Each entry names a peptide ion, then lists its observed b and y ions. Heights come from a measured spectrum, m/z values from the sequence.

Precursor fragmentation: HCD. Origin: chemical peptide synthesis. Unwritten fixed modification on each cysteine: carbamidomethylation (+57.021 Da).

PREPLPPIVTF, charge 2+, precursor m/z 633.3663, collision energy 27
1100.646 = 4% = b10;
999.599 = 95% = b9;
900.530 = 96% = b8;
787.446 = 1% = b7;
690.393 = 11% = b6;
673.392 = 34% = y6;
593.341 = 66% = b5;
576.339 = 5% = y5;
550.827 = 44% = b10^2;
500.303 = 59% = b9^2;
450.769 = 66% = b8^2;
394.227 = 72% = b7^2;
383.204 = 3% = b3;
366.202 = 10% = y3;
345.700 = 23% = b6^2;
267.134 = 100% = y2;
254.161 = 2% = b2;
166.086 = 19% = y1

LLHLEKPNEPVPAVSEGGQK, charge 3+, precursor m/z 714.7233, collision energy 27
1408.707 = 1% = y14;
1270.715 = 15% = b11;
1074.594 = 8% = b9;
1068.568 = 11% = y11;
971.516 = 3% = y10;
958.497 = 9% = y18^2;
889.968 = 12% = y17^2;
872.447 = 100% = y9;
833.426 = 5% = y16^2;
775.394 = 6% = y8;
769.440 = 3% = b14^2;
768.904 = 2% = y15^2;
734.456 = 4% = b6;
719.906 = 3% = b13^2;
704.857 = 3% = y14^2;
704.357 = 10% = y7;
635.861 = 58% = b11^2;
605.289 = 8% = y6;
586.327 = 18% = b10^2;
537.801 = 11% = b9^2;
534.788 = 3% = y11^2;
518.257 = 2% = y5;
477.318 = 5% = b4;
436.727 = 61% = y9^2;
389.214 = 4% = y4;
364.234 = 17% = b3;
227.175 = 2% = b2;
147.113 = 1% = y1

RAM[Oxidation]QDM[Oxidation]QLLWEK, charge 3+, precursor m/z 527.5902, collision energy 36
1006.444 = 9% = b8;
893.360 = 27% = b7;
816.461 = 15% = y6;
765.302 = 27% = b6;
688.403 = 37% = y5;
618.266 = 100% = b5;
575.319 = 88% = y4;
503.239 = 37% = b4;
462.235 = 89% = y3;
383.155 = 32% = b6^2;
375.181 = 58% = b3;
309.637 = 31% = b5^2;
276.155 = 64% = y2;
228.146 = 19% = b2;
188.094 = 6% = b3^2;
147.113 = 74% = y1

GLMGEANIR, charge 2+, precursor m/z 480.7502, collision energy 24
790.388 = 57% = y7;
659.347 = 100% = y6;
602.326 = 16% = y5;
473.283 = 21% = y4;
452.239 = 1% = y8^2;
402.246 = 5% = y3;
395.697 = 49% = y7^2;
359.175 = 3% = b4;
302.153 = 5% = b3;
288.203 = 2% = y2;
175.119 = 5% = y1;
171.113 = 23% = b2

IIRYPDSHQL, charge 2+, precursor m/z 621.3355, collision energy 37
982.510 = 19% = b8;
859.394 = 2% = y7;
845.452 = 75% = b7;
758.420 = 100% = b6;
696.331 = 4% = y6;
643.393 = 3% = b5;
564.793 = 7% = y9^2;
555.788 = 15% = b9^2;
546.340 = 20% = b4;
491.759 = 12% = b8^2;
484.251 = 5% = y4;
397.219 = 6% = y3;
383.277 = 7% = b3;
260.160 = 8% = y2;
132.102 = 4% = y1

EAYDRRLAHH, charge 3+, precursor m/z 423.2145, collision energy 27
569.797 = 11% = y9^2;
556.783 = 100% = b9^2;
534.278 = 26% = y8^2;
488.254 = 7% = b8^2;
479.177 = 3% = b4;
452.747 = 32% = y7^2;
396.193 = 1% = b6^2;
395.233 = 27% = y6^2;
318.143 = 1% = b5^2;
201.087 = 7% = b2;
156.077 = 78% = y1

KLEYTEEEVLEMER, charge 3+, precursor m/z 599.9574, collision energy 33
1121.536 = 11% = b9;
1034.482 = 3% = y8;
1022.468 = 32% = b8;
905.440 = 10% = y7;
893.425 = 20% = b7;
776.397 = 28% = y6;
764.383 = 19% = b6;
677.329 = 100% = y5;
635.340 = 8% = b5;
582.266 = 3% = y9^2;
564.245 = 95% = y4;
534.292 = 8% = b4;
511.737 = 3% = b8^2;
447.216 = 1% = b7^2;
435.202 = 50% = y3;
371.229 = 10% = b3;
339.168 = 7% = y5^2;
304.162 = 11% = y2;
242.186 = 5% = b2;
175.119 = 39% = y1

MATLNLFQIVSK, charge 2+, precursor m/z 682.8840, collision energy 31
1233.720 = 11% = y11;
1162.683 = 27% = y10;
1061.635 = 32% = y9;
948.551 = 100% = y8;
834.508 = 45% = y7;
721.424 = 77% = y6;
644.344 = 9% = b6;
574.356 = 19% = y5;
531.260 = 7% = b5;
446.297 = 23% = y4;
333.213 = 28% = y3;
304.133 = 49% = b3;
234.145 = 39% = y2;
203.085 = 37% = b2;
147.113 = 18% = y1

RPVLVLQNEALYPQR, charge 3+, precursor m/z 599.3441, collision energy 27
1396.795 = 2% = b12;
1233.731 = 8% = b11;
1120.647 = 23% = b10;
1118.559 = 4% = y9;
1049.610 = 9% = b9;
990.500 = 29% = y8;
920.568 = 15% = b8;
876.457 = 18% = y7;
806.525 = 47% = b7;
747.415 = 82% = y6;
698.901 = 2% = b12^2;
678.466 = 48% = b6;
676.378 = 82% = y5;
617.369 = 3% = b11^2;
565.382 = 69% = b5;
563.294 = 100% = y4;
560.827 = 28% = b10^2;
525.309 = 64% = b9^2;
495.754 = 2% = y8^2;
466.314 = 15% = b4;
460.787 = 21% = b8^2;
403.766 = 12% = b7^2;
400.230 = 83% = y3;
374.211 = 2% = y6^2;
353.230 = 4% = b3;
339.737 = 12% = b6^2;
303.178 = 3% = y2;
283.195 = 4% = b5^2;
282.150 = 8% = y4^2;
254.161 = 2% = b2;
200.619 = 9% = y3^2;
175.119 = 8% = y1

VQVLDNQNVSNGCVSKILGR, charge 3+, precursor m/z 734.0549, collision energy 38
1403.742 = 12% = y13;
1289.699 = 7% = y12;
1190.631 = 53% = y11;
1103.599 = 14% = y10;
989.556 = 22% = y9;
702.375 = 5% = y13^2;
673.436 = 23% = y6;
595.819 = 5% = y11^2;
586.404 = 6% = y5;
458.309 = 20% = y4;
440.287 = 5% = b4;
345.224 = 25% = y3;
327.203 = 17% = b3;
232.140 = 24% = y2;
228.134 = 100% = b2;
175.119 = 36% = y1

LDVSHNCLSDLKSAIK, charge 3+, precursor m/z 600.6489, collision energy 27
1254.578 = 7% = b11;
1248.662 = 7% = y11;
1141.494 = 24% = b10;
1134.619 = 9% = y10;
939.435 = 24% = b8;
861.504 = 54% = y8;
843.928 = 93% = y15^2;
827.417 = 15% = b15^2;
826.351 = 26% = b7;
786.414 = 100% = y14^2;
774.472 = 17% = y7;
770.875 = 31% = b14^2;
736.880 = 91% = y13^2;
735.356 = 9% = b13^2;
693.364 = 61% = y12^2;
659.445 = 9% = y6;
624.834 = 24% = y11^2;
571.251 = 13% = b10^2;
552.278 = 11% = b5;
546.361 = 11% = y5;
470.221 = 7% = b8^2;
431.256 = 17% = y8^2;
418.266 = 17% = y4;
415.219 = 7% = b4;
413.679 = 20% = b7^2;
330.226 = 50% = y6^2;
328.187 = 11% = b3;
260.197 = 13% = y2;
229.118 = 50% = b2;
147.113 = 57% = y1

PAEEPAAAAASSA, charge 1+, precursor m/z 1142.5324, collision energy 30
1053.485 = 4% = b12;
966.453 = 10% = b11;
879.421 = 23% = b10;
808.384 = 39% = b9;
737.346 = 59% = b8;
716.357 = 45% = y9;
666.309 = 50% = b7;
595.272 = 33% = b6;
524.235 = 15% = b5;
427.182 = 100% = b4;
298.140 = 34% = b3;
264.119 = 3% = y3;
169.097 = 16% = b2

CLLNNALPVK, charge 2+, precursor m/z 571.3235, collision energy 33
981.609 = 4% = y9;
868.525 = 54% = y8;
799.413 = 2% = b7;
755.441 = 32% = y7;
686.329 = 5% = b6;
641.398 = 10% = y6;
615.292 = 2% = b5;
527.355 = 6% = y5;
501.249 = 2% = b4;
456.318 = 11% = y4;
387.206 = 15% = b3;
343.234 = 100% = y3;
274.122 = 50% = b2;
246.181 = 7% = y2;
147.113 = 21% = y1